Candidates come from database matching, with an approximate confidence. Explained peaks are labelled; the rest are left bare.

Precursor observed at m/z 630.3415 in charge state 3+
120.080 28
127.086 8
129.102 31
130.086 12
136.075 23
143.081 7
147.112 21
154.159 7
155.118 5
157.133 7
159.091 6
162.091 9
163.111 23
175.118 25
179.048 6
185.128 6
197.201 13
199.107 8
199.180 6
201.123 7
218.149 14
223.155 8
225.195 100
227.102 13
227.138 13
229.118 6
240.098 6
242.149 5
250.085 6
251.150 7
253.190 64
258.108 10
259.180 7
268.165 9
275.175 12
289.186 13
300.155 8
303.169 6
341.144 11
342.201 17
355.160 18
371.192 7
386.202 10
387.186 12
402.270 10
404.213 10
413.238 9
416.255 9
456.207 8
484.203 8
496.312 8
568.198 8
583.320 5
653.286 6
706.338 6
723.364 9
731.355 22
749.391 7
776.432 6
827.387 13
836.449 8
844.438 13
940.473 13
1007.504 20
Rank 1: unknown

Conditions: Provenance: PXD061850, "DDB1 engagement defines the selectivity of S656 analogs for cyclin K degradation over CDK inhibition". The sample analysed here came from Homo sapiens. Conditions of this sample: strain: OCI-AML5; material: cells. Proteolysis was carried out with trypsin. MS/MS on Q Exactive HF, fragmentation by HCD.